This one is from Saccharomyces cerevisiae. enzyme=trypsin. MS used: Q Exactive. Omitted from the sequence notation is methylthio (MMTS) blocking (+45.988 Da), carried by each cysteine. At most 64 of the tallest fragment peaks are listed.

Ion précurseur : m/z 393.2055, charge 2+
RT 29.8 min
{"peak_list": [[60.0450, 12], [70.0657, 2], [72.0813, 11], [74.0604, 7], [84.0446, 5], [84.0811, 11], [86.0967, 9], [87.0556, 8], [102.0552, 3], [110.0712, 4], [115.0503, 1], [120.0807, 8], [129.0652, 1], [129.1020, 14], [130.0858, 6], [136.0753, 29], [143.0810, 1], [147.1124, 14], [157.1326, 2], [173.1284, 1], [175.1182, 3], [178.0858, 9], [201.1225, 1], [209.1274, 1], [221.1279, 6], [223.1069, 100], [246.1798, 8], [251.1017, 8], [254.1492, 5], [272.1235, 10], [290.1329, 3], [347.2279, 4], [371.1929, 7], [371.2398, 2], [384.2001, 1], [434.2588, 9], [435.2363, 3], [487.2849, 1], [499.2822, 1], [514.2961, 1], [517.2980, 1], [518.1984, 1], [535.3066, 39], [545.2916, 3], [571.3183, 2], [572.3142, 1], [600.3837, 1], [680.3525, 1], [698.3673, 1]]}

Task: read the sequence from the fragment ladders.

Precursor m/z 393.2055 at 2+ works out to 784.396 Da neutral mass.

y series from the C-terminal end, starting value H2O + H+ (19.018):
y1 147.1124: +128.0946 = K
y2 246.1798: +99.0674 = V
y3 347.2279: +101.0481 = T
y4 434.2588: +87.0309 = S
y5 535.3066: +101.0478 = T
y6 698.3673: +163.0607 = Y
Remainder from the last y ion to MH+: 87.04 = S

The peptide that matches is SYTSTVK, with a calculated mass of 784.397 Da.

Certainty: high
Ions assigned: a1 60.05 | imm(V) 72.08 | imm(T) 74.06 | imm(K-NH3) 84.08 | y1-H2O 129.10 | y1-NH3 130.09 | imm(Y) 136.08 | y1 147.11 | TV-CO internal 173.13 | TV internal 201.12 | a2 223.11 | y2 246.18 | b2 251.10 | TST-H2O internal 272.12 | TST internal 290.13 | y3 347.23 | precursor-H2O²⁺ 384.20 | y4 434.26 | y5-H2O 517.30 | y5 535.31 | y6-H2O 680.35 | y6 698.37